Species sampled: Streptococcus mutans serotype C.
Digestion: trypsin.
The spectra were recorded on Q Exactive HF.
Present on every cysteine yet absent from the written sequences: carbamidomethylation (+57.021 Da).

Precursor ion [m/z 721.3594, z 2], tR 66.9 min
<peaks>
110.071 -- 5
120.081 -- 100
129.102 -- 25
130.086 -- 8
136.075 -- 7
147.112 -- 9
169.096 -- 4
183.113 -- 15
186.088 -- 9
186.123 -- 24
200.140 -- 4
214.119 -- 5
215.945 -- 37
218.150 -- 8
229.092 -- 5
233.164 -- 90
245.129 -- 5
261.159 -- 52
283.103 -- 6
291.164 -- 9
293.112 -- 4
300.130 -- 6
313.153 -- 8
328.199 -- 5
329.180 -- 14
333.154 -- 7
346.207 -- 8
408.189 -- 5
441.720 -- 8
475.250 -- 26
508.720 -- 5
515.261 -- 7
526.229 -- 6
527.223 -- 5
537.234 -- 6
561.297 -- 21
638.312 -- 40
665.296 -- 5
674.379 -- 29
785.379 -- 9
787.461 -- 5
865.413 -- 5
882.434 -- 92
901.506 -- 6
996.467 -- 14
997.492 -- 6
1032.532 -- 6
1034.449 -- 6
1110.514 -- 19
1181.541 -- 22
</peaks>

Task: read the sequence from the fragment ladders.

Precursor record: m/z 721.3594 | charge 2+ | neutral mass 1440.704 Da.

y series from the C-terminal end, starting value H2O + H+ (19.018):
y1 147.112: +128.094 = K
y2 218.150: +71.038 = A
y3 346.207: +128.057 = Q
y4 475.250: +129.043 = E
y5 638.312: +163.062 = Y
y6 785.379: +147.067 = F
y7 882.434: +97.055 = P
y8 996.467: +114.033 = N
y9 1110.514: +114.047 = N
y10 1181.541: +71.027 = A
Remainder from the last y ion to MH+: 260.17 = maybe F + L/I; order not shown

Sequence with mass gaps: [260.17 Da]ANNPFYEQAK.

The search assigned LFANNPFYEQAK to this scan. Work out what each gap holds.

LF weighs 260.152, for the gap of 260.17.
Calculated mass 1440.704 Da; observed 1440.704 Da.

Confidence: 99%
Peak identities:
120.081,immonium F
129.102,y1-H2O+
130.086,y1-NH3+
136.075,immonium Y
147.112,y1+
186.088,internal AN
200.140,y2-H2O+
218.150,y2+
229.092,internal NN
233.164,a2+
245.129,internal PF
261.159,b2+
293.112,internal YE
300.130,internal ANN
328.199,y3-H2O+
329.180,y3-NH3+
333.154,internal FAN
346.207,y3+
408.189,internal PFY
441.720,y7++
475.250,y4+
537.234,internal PFYE
638.312,y5+
785.379,y6+
865.413,y7-NH3+
882.434,y7+
996.467,y8+
1110.514,y9+
1181.541,y10+